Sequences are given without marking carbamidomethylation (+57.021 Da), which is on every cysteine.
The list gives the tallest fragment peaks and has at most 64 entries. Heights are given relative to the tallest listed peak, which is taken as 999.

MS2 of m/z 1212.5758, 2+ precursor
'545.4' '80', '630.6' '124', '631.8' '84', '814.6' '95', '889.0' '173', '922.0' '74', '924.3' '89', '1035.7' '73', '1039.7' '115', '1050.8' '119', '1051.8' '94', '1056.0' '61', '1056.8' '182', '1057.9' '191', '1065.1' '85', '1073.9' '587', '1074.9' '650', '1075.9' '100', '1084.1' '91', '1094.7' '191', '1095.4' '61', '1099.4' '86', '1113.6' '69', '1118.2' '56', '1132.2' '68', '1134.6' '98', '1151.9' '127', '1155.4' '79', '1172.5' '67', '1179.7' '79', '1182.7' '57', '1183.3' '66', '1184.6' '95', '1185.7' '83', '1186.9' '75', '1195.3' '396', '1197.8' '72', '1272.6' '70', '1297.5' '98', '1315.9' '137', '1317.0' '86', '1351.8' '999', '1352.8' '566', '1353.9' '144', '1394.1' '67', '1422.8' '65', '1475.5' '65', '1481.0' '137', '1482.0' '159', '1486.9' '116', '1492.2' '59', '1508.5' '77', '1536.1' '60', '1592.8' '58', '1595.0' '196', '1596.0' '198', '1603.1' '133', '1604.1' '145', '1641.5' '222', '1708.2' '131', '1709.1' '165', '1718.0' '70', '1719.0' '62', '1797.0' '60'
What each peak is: 630.6 -> y6, 814.6 -> y8-H2O, 1050.8 -> y9, 1051.8 -> y9 13C, 1056.8 -> b9-NH3, 1073.9 -> b9, 1099.4 -> y19^2, 1179.7 -> y10-H2O, 1197.8 -> y10, 1351.8 -> y12, 1352.8 -> y12 13C, 1481.0 -> y13, 1482.0 -> y13 13C, 1592.8 -> b13, 1595.0 -> y14, 1596.0 -> y14 13C, 1708.2 -> y15, 1709.1 -> y15 13C
Top hit: NLFDNILNEPGFW[+31.9898]SDPSSAIR
Confidence: 90%
Runners-up: none in contention
Mods: dioxidation on W13
Chemical formula: C108H158N28O36
Theoretical neutral mass: 2423.1394 Da
Precursor error: -1.0 ppm
Backbone bonds with an ion: 9 of 20
Neutral mass: 2423.137 Da
Stretches of unproven order: N1-L2, F3-I6, P10-G11, S14-D15, P16-R21

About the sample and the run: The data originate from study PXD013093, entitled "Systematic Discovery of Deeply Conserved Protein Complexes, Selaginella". Material from Selaginella moellendorffii was analysed. Sample conditions: run type: fraction series; material: green tissue; extract: native protein extract, size exclusion chromatography; fraction: SEC fraction 30. For digestion, trypsin was used. What were the spectra measured on? Orbitrap Fusion Lumos. Fragment m/z values are accurate only to about 0.5.